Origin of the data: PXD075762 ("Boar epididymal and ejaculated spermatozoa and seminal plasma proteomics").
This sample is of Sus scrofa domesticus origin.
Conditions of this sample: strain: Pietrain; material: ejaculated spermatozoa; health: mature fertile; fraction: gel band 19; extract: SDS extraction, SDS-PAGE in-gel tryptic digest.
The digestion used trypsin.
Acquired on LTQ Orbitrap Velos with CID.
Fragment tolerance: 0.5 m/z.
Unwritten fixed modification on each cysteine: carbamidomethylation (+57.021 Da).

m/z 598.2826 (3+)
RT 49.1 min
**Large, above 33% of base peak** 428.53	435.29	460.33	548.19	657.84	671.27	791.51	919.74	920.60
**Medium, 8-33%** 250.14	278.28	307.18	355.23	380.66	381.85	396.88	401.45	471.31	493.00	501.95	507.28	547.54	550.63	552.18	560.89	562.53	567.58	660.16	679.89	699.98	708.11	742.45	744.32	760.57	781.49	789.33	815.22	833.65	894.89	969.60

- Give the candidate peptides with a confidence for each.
  RDLCNTLEDQLGACK - secure

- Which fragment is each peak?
  y2+	307.18
b7-H2O++	428.53
y4+	435.29
b8-H2O++	493.00
b8++	501.95
y5+	548.19
y10++	567.58
b11++	679.89
b6-H2O+	742.45
b13++	744.32
b6+	760.57
y7+	791.51

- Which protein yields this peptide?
  Beta-defensin-like domain-containing protein (A0A4X1TQ13), residues 87 to 101 (other genes whose proteins hold it: 2).

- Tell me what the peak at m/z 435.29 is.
  You are looking at y4+ at m/z 435.29, which corresponds to the last 4 residues (GACK), charge 1+.

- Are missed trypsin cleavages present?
  Total missed: 1 (after R1).